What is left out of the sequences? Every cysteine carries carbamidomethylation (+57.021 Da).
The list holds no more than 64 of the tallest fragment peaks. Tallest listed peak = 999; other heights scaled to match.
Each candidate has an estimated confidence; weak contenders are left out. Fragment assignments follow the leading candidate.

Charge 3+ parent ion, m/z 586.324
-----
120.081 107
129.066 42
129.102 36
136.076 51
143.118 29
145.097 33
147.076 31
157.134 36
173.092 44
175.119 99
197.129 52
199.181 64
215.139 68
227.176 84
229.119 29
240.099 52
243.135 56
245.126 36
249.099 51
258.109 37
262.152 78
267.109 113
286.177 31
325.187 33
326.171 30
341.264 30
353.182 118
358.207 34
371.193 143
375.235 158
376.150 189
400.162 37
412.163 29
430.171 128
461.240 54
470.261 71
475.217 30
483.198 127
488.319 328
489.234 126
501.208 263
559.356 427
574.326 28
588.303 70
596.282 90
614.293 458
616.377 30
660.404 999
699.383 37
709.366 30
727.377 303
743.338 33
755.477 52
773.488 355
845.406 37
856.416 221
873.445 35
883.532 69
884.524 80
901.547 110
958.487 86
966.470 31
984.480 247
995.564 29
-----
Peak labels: 136.076 is immonium Y, 145.097 is internal TA-CO, 173.092 is internal TA, 175.119 is y1, 197.129 is internal LT-H2O, 199.181 is internal IL-CO, 215.139 is internal LT, 227.176 is internal IL, 240.099 is internal EQ-H2O, 243.135 is internal LE, 245.126 is y2-NH3, 249.099 is b2-H2O, 258.109 is internal EQ, 262.152 is y2, 267.109 is b2, 286.177 is internal LTA, 353.182 is internal LEQ-H2O, 358.207 is y3-NH3, 371.193 is internal LEQ, 375.235 is y3, 412.163 is b3-H2O, 430.171 is b3, 483.198 is b4-H2O, 488.319 is y4, 501.208 is b4, 559.356 is y5, 596.282 is b5-H2O, 614.293 is b5, 660.404 is y6, 699.383 is a6, 709.366 is b6-H2O, 727.377 is b6, 755.477 is y7-H2O, 773.488 is y7, 856.416 is b7, 883.532 is y8-H2O, 884.524 is y8-NH3, 901.547 is y8, 966.470 is b8-H2O, 984.480 is b8
Possible sequences:
1. EHYAILEQLTALLSR - very strong
Modified residues: none | Molecular formula: C79H129N21O24 | Monoisotopic mass: 1755.9519 Da | Intensity explained: 82% | Bond coverage: 13 of 14 | Precursor neutral mass: 1755.950 Da | Stretches of unproven order: E1-H2

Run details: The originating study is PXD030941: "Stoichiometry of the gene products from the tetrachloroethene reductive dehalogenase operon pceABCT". Cleaved with trypsin. The spectra were recorded on Orbitrap Exploris 480.